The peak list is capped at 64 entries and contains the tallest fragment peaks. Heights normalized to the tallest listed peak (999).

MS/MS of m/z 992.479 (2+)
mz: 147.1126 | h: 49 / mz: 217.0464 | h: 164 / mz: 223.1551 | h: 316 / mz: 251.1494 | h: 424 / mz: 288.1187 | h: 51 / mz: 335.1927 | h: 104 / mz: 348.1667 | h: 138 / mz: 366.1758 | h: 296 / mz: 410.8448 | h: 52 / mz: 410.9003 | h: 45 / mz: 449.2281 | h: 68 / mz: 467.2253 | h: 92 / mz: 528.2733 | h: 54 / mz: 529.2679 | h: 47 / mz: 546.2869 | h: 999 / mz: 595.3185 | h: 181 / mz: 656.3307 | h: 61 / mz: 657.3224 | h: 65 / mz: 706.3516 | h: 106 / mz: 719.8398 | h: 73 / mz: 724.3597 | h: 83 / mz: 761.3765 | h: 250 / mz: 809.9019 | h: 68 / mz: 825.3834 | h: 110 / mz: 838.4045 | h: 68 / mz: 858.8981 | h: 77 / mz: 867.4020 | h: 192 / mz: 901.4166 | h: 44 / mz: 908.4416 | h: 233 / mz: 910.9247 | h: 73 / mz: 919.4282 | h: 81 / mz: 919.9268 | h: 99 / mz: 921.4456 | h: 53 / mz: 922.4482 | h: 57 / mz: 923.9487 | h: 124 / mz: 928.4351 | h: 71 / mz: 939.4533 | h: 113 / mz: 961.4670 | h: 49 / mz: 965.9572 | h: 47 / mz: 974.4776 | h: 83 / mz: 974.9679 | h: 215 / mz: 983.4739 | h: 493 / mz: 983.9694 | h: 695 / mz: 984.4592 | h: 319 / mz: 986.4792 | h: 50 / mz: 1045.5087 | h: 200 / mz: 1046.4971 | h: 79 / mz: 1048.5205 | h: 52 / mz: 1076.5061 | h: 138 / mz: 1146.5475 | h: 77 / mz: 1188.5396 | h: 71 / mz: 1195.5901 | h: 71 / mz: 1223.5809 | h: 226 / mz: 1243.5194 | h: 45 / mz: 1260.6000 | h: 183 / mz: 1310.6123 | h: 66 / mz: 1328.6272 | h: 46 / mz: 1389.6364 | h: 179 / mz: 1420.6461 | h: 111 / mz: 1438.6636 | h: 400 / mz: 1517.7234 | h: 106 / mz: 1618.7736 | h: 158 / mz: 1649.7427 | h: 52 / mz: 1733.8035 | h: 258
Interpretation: HLDTKENTHFSQPNSTK, very high
Mods: none
Chemical formula: C84H130N26O30
Monoisotopic mass: 1982.9446 Da
Share of listed intensity explained: 85%
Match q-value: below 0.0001
Neutral mass: 1982.943 Da
Labelled peaks:
- y1, 147.11
- y3, 335.19
- y4, 449.23
- y5, 546.29
- y7, 761.38
- y8, 908.44
- y9, 1045.51
- y10, 1146.55
- y11, 1260.60
- y12, 1389.64
- y13, 1517.72
- y14, 1618.77
- y14^2, 809.90
- y15, 1733.80
- y15^2, 867.40
- y16^2, 923.95
- b2, 251.15
- b3, 366.18
- b4, 467.23
- b5, 595.32
- b6, 724.36
- b7, 838.40
- b8, 939.45
- b9, 1076.51
- b10, 1223.58
- b11, 1310.61
- b12, 1438.66
- b12^2, 719.84
- b14, 1649.74
- b14^2, 825.38
- b16^2, 919.43
- y5-H2O, 528.27
- y5-NH3, 529.27
- y6-H2O, 656.33
- y6-NH3, 657.32
- y15-NH3^2, 858.90
- b3-H2O, 348.17
- b6-H2O, 706.35
- b8-H2O, 921.45
- b12-H2O, 1420.65
- b16-NH3^2, 910.92
- a2, 223.16
- a9, 1048.52
- a10, 1195.59
- prec-H2O^2, 983.47
- prec-NH3^2, 983.97
- b16^2 iso1, 919.93
- b8-H2O iso1, 922.45

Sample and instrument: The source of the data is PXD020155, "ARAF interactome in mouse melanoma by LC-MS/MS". This one is from Mus musculus. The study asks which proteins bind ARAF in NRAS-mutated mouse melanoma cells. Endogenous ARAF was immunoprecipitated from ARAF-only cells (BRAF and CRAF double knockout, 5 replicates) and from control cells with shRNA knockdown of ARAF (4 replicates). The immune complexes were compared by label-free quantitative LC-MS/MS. Experimental condition: strain: NRAS-mutated mouse melanoma cells; material: cultured melanoma cells; medium: HAM F-12 with 10% fetal bovine serum; extract: anti-ARAF immunoprecipitation, on-bead tryptic digest. Peptides were generated by digestion with trypsin. How were the spectra acquired? On Q Exactive HF-X, using HCD.